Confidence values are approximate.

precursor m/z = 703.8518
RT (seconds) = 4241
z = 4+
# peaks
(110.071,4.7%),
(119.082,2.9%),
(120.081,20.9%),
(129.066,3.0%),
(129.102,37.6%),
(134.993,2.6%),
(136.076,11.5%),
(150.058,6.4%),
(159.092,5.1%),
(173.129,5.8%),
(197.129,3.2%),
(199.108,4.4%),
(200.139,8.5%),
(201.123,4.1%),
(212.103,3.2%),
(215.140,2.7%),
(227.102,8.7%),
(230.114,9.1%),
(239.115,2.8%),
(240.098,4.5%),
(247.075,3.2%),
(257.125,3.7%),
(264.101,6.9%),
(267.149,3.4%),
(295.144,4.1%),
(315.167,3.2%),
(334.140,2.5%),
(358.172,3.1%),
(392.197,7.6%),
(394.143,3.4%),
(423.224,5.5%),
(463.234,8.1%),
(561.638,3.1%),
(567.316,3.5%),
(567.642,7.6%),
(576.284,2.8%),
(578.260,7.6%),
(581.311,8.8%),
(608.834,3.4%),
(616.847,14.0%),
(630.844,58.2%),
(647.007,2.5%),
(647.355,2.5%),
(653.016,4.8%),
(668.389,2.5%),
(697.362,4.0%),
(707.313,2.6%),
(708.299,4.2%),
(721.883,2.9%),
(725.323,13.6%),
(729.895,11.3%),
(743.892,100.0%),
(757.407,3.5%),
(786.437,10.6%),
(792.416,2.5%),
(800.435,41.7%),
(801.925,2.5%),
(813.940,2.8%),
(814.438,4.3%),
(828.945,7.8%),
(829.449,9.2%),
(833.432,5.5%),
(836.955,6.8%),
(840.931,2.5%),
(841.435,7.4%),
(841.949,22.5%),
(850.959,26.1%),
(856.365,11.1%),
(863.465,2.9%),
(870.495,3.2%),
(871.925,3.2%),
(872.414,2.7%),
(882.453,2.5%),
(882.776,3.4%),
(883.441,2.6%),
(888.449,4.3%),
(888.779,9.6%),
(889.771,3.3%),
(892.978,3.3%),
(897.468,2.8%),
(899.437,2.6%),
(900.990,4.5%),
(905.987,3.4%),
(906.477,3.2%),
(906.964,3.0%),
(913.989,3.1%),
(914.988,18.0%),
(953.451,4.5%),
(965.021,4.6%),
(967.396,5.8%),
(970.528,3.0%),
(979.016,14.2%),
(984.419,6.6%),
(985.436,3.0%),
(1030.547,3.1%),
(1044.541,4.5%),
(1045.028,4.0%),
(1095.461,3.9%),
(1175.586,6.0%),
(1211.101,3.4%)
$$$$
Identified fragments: 120.08: immonium F | 136.08: immonium Y | 150.06: y1 | 173.13: TV-CO internal | 197.13: VP internal | 199.11: PE-CO internal | 200.14: AK internal | 201.12: TV internal | 212.10: TQ-H2O internal | 215.14: LT internal | 227.10: PE internal | 230.11: TQ internal | 247.08: y2-NH3 | 257.13: QQ internal | 264.10: y2 | 315.17: DAK internal | 334.14: FDA internal | 358.17: TQQ internal | 392.20: y3 | 394.14: MFD internal | 463.23: y4 | 567.64: b15^3 | 578.26: y5 | 581.31: b10^2 | 630.84: b11^2 | 653.02: b17^3 | 707.31: y6-H2O | 708.30: y6-NH3 | 725.32: y6 | 743.89: b13^2 | 800.44: b14^2 | 841.95: b15-H2O^2 | 850.96: b15^2 | 856.37: y7 | 888.45: b23^3 | 888.78: b23^3 iso1 | 905.99: b16-H2O^2 | 906.48: b16-NH3^2 | 914.99: b16^2 | 967.40: y8-NH3 | 979.02: b17^2 | 1044.54: b18^2 | 1095.46: y9-NH3 | 1175.59: b20^2 | 1211.10: b21^2
Best candidate: RGSQQYRALTVPELTQQMFDAKNM
Posterior probability: 0.99
Modifications: none; Calculated monoisotopic mass: 2811.3796 Da; Matched intensity: 66%; Backbone bonds with an ion: 13 of 23; Precursor neutral mass: 2811.378 Da

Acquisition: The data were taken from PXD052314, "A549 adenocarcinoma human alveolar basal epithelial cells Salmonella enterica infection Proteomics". The study covers Escherichia coli and Homo sapiens. Recorded for this sample: strain: A549; material: cells. Prep note: protease digestion skipped. Instrument = Orbitrap Exploris 480; fragmentation = HCD.